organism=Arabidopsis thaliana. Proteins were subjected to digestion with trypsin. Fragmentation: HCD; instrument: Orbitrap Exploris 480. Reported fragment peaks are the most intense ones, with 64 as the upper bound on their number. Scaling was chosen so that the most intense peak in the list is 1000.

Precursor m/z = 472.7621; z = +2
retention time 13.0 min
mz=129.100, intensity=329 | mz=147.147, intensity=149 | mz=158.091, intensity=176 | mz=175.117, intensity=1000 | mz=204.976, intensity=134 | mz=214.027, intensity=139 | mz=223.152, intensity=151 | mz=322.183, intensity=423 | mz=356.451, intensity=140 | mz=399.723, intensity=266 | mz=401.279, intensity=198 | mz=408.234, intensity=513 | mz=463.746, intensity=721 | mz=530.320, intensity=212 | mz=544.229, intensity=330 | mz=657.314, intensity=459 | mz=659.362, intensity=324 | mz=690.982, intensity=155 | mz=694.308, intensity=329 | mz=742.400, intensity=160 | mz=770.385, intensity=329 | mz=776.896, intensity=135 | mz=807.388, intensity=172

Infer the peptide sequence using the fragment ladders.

Precursor record: m/z 472.7621 | charge 2+ | neutral mass 943.510 Da.

y ions, from the C-terminus, starting at water plus a proton (19.018):
y1 175.117: +156.099 = R
y3 401.279: +226.162 = maybe L/I + L/I
y4 530.320: +129.041 = E
y5 659.362: +129.042 = E
The last y ion falls 285.15 short of MH+, which corresponds to a gap, perhaps E + R, or V + W

b ladder, starting at 1.007 for a proton, read from the N-terminus:
b? 544.229: +543.222 = a stretch of undetermined residues
b? 657.314: +113.085 = L/I
b? 770.385: +113.071 = L/I
Step from the final b ion to the whole peptide (MH+ - H2O): 156.12 = R

From these steps alone: [gap 285.15]EELLR. I and L are not distinguished.

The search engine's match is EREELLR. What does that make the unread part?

285.15 = ER (calculated 285.144)
Total: 943.509 Da calculated, 943.510 Da from the precursor.

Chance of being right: 99%
Ions assigned:
175.117: y1
463.746: precursor-18^2
408.234: y6^2
657.314: b5
544.229: b4
770.385: b6
659.362: y5
399.723: y6-17^2
530.320: y4
401.279: y3
158.091: y1-17
742.400: a6